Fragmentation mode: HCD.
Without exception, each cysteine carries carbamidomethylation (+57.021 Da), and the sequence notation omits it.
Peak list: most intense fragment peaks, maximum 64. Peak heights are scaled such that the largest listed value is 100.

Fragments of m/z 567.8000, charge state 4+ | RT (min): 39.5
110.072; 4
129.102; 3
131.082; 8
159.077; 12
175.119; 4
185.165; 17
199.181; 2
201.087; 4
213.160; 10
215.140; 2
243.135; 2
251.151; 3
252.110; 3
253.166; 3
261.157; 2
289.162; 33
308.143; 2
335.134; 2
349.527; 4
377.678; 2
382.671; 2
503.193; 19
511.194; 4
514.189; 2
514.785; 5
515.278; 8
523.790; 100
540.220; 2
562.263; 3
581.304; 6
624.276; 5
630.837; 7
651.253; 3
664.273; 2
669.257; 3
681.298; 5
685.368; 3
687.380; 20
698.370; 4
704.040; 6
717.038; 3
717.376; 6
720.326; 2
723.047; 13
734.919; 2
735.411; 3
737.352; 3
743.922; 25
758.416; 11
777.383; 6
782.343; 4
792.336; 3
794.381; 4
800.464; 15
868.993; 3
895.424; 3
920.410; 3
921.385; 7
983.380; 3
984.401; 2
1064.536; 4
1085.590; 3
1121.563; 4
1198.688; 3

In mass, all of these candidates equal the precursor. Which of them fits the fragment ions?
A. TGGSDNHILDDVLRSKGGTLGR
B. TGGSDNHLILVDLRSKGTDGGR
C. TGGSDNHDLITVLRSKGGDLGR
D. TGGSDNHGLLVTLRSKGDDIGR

B, i.e. TGGSDNHLILVDLRSKGTDGGR.

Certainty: high
Fragment assignments: 110.072 = immonium H; 131.082 = a2; 159.077 = b2; 175.119 = y1; 185.165 = internal LV-CO; 213.160 = internal LV; 251.151 = internal HL; 252.110 = internal NH; 289.162 = y3; 335.134 = b7++; 349.527 = y10+++; 382.671 = b8-H2O++; 514.189 = b6-H2O; 514.785 = y10-H2O++; 515.278 = y10-NH3++; 523.790 = y10++; 562.263 = y6; 581.304 = y11++; 630.837 = y12++; 651.253 = b7-H2O; 669.257 = b7; 687.380 = y13++; 704.040 = y20+++; 723.047 = y21+++; 734.919 = y14-H2O++; 735.411 = y14-NH3++; 743.922 = y14++; 777.383 = y8; 782.343 = b8; 800.464 = y15++; 868.993 = y16++; 895.424 = b9